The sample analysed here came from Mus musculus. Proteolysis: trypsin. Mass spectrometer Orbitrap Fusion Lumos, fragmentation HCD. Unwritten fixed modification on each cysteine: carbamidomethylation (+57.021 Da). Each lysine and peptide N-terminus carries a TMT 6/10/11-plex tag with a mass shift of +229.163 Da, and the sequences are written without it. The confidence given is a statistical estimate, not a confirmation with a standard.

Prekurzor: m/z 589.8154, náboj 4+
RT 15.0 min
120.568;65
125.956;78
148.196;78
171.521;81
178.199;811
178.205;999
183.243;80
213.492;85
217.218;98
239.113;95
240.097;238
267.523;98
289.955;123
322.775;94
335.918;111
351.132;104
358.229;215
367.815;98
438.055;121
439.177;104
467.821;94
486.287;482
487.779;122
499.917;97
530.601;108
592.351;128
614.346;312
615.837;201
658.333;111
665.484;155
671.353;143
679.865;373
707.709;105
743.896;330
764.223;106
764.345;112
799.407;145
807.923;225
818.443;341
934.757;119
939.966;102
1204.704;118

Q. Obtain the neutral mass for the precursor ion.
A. Multiplying (m/z − 1.00728) by 4 gives a neutral mass of 2355.232 Da.

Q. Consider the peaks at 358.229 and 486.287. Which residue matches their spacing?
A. The gap is 128.058, which matches glutamine (Q), residue mass 128.059.

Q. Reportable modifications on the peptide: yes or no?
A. None to report.

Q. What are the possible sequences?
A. QQQQQQQQQRPESEK, very strong, 99%

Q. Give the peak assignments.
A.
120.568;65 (?)
125.956;78 (?)
148.196;78 (?)
171.521;81 (?)
178.199;811 (?)
178.205;999 (?)
183.243;80 (?)
213.492;85 (?)
217.218;98 (?)
239.113;95 (?)
240.097;238 (?)
267.523;98 (?)
289.955;123 (?)
322.775;94 (?)
335.918;111 (?)
351.132;104 (?)
358.229;215 (b1)
367.815;98 (?)
438.055;121 (?)
439.177;104 (?)
467.821;94 (?)
486.287;482 (b2)
487.779;122 (y6(2+))
499.917;97 (?)
530.601;108 (?)
592.351;128 (y3)
614.346;312 (b3)
615.837;201 (y8(2+))
658.333;111 (?)
665.484;155 (?)
671.353;143 (y9-NH3(2+))
679.865;373 (y9(2+))
707.709;105 (?)
743.896;330 (y10(2+))
764.223;106 (?)
764.345;112 (?)
799.407;145 (y11-NH3(2+))
807.923;225 (y11(2+))
818.443;341 (y5)
934.757;119 (?)
939.966;102 (?)
1204.704;118 (?)

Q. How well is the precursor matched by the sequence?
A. Calculated m/z: 589.8147; error: +1.2 ppm.

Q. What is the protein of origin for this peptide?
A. ATP-dependent RNA helicase DHX29 (Dhx29, Q6PGC1), residues 499 to 513.

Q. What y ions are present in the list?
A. y3, y5, y6, y8, y9, y10 and y11.